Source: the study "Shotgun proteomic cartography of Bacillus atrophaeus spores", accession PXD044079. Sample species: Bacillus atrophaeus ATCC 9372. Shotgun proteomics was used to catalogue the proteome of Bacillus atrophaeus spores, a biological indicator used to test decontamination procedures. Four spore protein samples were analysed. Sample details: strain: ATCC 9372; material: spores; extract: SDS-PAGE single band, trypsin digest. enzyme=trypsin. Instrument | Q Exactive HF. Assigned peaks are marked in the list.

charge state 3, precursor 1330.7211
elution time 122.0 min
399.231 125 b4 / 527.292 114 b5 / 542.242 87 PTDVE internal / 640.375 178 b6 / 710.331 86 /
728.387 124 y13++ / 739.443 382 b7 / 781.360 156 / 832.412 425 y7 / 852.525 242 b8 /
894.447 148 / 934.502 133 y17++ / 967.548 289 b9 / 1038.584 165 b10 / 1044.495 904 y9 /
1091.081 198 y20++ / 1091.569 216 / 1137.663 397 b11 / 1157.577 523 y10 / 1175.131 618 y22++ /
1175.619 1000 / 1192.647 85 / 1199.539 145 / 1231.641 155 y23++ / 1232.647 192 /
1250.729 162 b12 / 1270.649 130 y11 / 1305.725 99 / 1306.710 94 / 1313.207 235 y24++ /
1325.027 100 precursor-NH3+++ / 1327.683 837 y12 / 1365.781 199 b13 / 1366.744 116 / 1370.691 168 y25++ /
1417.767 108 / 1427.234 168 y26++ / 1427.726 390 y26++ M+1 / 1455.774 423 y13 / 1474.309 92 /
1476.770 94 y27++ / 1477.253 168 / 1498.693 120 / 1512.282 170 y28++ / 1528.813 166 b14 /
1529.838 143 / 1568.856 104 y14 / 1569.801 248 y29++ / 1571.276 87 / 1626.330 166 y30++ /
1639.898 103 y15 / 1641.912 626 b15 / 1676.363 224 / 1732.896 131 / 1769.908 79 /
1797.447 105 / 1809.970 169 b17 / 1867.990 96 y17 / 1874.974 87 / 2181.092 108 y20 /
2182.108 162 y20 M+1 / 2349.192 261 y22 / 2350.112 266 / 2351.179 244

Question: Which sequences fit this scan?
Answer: NKGVQLVLDAVLDYLPAPTDVEAIKGILPDSNEEVVR
Certainty: 99%